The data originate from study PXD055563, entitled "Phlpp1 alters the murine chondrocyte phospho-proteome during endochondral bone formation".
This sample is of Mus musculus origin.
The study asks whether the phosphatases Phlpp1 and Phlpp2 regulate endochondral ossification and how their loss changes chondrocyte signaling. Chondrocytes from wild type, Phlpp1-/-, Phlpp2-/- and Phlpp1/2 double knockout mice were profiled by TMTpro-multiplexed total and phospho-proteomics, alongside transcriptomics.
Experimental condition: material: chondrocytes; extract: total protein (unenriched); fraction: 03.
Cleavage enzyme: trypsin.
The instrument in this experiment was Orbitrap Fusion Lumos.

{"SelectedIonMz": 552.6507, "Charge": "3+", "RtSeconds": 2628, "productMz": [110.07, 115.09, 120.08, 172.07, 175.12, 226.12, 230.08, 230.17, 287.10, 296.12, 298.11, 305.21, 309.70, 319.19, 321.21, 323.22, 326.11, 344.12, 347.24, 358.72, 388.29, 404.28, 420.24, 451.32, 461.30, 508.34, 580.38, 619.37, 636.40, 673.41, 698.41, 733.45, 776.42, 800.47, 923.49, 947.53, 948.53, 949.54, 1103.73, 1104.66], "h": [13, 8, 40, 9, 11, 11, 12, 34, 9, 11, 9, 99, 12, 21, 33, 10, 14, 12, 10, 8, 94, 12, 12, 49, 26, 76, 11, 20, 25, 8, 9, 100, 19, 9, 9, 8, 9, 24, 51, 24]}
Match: GGGGDFK(+304.21)PQGK(+304.21), very strong, 98%
Modified residues: a TMTpro tag on K7 and a TMTpro tag on K11; Share of listed intensity explained: 49%; Protein match: Nucleolin (Ncl, P09405); Measured neutral mass: 1654.930 Da; Order not fixed by the main ion series: G4-D5, F6-K7
Ions assigned: imm. F 120.08 | b3 172.07 | GGD internal 230.08 | GGGD internal 287.10 | cleaved tag 305.21 | b5-H2O 326.11 | b5 344.12 | y4-NH3²⁺ 358.72 | y1 451.32 | y2 508.34 | y3-NH3 619.37 | y3 636.40 | y4 733.45 | b7 923.49